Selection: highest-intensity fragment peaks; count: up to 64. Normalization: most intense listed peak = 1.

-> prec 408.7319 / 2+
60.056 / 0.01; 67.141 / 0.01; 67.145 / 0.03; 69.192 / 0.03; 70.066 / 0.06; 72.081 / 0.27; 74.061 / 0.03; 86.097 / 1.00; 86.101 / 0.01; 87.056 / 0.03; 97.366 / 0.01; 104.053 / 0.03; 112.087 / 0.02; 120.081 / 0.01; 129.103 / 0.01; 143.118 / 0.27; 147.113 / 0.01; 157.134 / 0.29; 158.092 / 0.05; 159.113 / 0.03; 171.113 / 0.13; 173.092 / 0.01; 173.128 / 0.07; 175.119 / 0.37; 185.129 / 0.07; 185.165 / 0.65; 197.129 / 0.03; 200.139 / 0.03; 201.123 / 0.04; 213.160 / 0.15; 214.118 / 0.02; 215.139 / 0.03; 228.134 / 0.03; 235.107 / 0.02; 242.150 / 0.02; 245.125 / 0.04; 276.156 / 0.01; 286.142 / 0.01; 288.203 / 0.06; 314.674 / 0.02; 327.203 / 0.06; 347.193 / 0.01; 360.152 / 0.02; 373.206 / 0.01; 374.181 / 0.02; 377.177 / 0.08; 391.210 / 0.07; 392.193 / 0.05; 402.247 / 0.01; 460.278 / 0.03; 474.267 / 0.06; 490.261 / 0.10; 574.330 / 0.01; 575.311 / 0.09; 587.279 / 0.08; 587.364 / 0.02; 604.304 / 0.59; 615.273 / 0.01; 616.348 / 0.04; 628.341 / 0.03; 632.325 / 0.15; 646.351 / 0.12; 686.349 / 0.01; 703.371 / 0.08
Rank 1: LVNLSDR, moderate
Precursor neutral mass: 815.449 Da
Annotation: 72.081: Imm-V; 86.097: Imm-L/I; 87.056: Imm-N; 112.087: Imm-R-NH3; 158.092: y1-NH3; 173.128: internal LS-CO; 175.119: y1; 185.165: a2; 200.139: internal NL-CO; 201.123: internal LS; 213.160: b2; 214.118: internal VN; 228.134: internal NL; 327.203: b3; 360.152: y3-NH3; 377.177: y3; 490.261: y4; 587.279: y5-NH3; 604.304: y5; 686.349: y6-NH3; 703.371: y6

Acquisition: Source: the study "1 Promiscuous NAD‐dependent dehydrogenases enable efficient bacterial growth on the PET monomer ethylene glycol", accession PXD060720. Taxon: Paracoccus denitrificans SD1. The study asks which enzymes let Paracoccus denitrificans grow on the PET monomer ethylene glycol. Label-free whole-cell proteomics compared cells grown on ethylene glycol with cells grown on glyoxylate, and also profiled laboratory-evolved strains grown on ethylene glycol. Sample conditions: material: cells. Digestion of the proteins employed trypsin. Spectra were acquired by HCD fragmentation; the instrument was Orbitrap Exploris 480.